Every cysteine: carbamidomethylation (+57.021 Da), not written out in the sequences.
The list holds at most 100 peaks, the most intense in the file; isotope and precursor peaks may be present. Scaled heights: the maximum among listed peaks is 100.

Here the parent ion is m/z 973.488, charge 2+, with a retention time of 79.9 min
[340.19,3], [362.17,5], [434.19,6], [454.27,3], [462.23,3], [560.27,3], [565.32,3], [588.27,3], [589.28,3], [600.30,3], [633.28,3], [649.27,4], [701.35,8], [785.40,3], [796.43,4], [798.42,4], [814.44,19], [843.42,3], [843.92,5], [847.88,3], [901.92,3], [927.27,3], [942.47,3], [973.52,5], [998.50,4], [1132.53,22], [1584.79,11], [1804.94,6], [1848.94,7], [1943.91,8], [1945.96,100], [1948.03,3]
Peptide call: M(+15.99)ITPELIPSPFAAQGDKD [fairly high]
Modified residues: oxidation on M1
Intensity explained: 74%
Bonds covered: 7 of 17
Neutral mass: 1944.961 Da
Termini: one end was not made by the enzyme
Order not fixed by the main ion series: M1-I2, P4-E5, P8-A12, A13-Q14, G15-D18
Assignments: 434.19: y_4, 633.28: y_6, 1132.53: y_11, 1584.79: y_15, 843.42: y_16^2, 362.17: b_3, 588.27: b_5, 701.35: b_6, 814.44: b_7, 796.43: b_7-H2O, 560.27: a_5, 1945.96: precursor, 340.19: internal PEL, 843.92: y_16^2 iso1

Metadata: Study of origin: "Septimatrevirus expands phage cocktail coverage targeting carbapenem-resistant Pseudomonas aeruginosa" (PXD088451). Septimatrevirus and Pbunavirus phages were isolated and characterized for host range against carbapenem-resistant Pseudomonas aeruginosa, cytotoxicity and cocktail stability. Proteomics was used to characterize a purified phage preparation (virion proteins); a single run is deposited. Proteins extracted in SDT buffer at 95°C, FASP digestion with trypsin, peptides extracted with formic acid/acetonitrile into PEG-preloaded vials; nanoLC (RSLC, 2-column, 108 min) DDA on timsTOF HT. The enzyme used for digestion was trypsin. The instrument was timsTOF HT.